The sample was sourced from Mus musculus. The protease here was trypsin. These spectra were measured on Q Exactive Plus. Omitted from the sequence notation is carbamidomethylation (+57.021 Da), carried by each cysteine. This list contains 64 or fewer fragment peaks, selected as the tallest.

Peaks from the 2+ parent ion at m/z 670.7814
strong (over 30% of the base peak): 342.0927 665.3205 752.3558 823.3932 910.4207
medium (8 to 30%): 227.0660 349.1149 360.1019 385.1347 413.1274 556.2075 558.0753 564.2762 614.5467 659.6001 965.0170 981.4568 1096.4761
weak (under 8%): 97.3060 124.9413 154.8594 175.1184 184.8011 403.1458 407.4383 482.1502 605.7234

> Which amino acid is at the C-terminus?
R, arginine.

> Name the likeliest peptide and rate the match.
EDDASASTSQSSR
How sure: 0.99

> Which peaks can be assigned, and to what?
175.1184: y1 +R; 564.2762: y5; 665.3205: y6 +T; 752.3558: y7 +S; 823.3932: y8 +A; 910.4207: y9 +S; 981.4568: y10 +A; 1096.4761: y11 +D; 360.1019: b3 +EDD; 227.0660: b2-H2O; 342.0927: b3-H2O; 413.1274: b4-H2O

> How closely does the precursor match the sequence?
Referenced to the computed m/z of 670.7817, the error is -0.4 ppm.

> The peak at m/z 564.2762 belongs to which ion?
That peak, m/z 564.2762, is y5: the last 5 residues (SQSSR), charge 1+.

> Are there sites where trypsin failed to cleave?
Count: 0.